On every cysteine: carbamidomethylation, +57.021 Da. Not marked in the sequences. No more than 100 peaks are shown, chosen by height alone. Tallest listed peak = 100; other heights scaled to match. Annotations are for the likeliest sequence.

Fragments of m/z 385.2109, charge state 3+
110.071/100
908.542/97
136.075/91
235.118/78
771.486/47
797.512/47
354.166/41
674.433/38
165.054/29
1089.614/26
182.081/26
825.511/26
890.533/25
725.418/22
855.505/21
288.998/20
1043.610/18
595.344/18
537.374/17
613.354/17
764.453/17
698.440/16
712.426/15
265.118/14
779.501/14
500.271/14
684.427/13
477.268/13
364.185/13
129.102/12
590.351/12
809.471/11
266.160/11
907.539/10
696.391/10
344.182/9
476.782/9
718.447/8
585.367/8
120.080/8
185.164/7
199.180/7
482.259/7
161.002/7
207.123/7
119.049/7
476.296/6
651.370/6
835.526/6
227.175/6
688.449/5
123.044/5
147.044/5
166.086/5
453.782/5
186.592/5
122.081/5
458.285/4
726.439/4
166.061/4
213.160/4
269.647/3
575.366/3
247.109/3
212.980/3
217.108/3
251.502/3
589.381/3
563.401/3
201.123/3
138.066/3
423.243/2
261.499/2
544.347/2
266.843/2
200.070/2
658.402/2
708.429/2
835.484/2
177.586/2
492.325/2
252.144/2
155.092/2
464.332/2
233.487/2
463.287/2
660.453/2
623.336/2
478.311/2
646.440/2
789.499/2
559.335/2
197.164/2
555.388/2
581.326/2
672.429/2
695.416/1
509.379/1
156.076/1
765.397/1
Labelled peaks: imm(H) 110.071, imm(Y) 136.075, b3-H2O 2+ 177.586, y1 182.081, b3 2+ 186.592, a2 207.123, b2-H2O 217.108, b2 235.118, y2-CH4SO 265.118, a3 344.182, b3-H2O 354.166, y3-CH4SO 364.185, int PHKI 476.296, y4-CH4SO 477.268, b4-H2O 482.259, int HKII 492.325, b4 500.271, int PHKII 589.381, y5-CH4SO 590.351, b5-H2O 595.344, b5 613.354, int PHKIIV 688.449, a6 698.440, b6-H2O 708.429, y6-CH4SO 718.447, b6 726.439, a7 797.512, b7 825.511, y7-CH4SO 855.505, b8-CH4SO 908.542
Best candidate: HPHKIIVM(+15.99)Y (confidence 0.99)
Modifications: oxidation on M8; Calculated monoisotopic mass: 1152.6114 Da; Error: -0.4 ppm; Cleavages seen: 7 of 8; Observed mass: 1152.611 Da

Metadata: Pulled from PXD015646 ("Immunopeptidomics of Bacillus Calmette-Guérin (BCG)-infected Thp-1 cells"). Sample conditions: organism: Homo sapiens infected with Mycobacterium bovis BCG; strain: THP-1; material: macrophage-like cells (PMA-differentiated); treatment: infection with BCG-GFP; extract: HLA class I-bound peptides (W6/32 immunoprecipitation); fraction: pooled odd HPLC fractions. Sample preparation did not include digestion with a protease. The measurements were made on Orbitrap Fusion Lumos.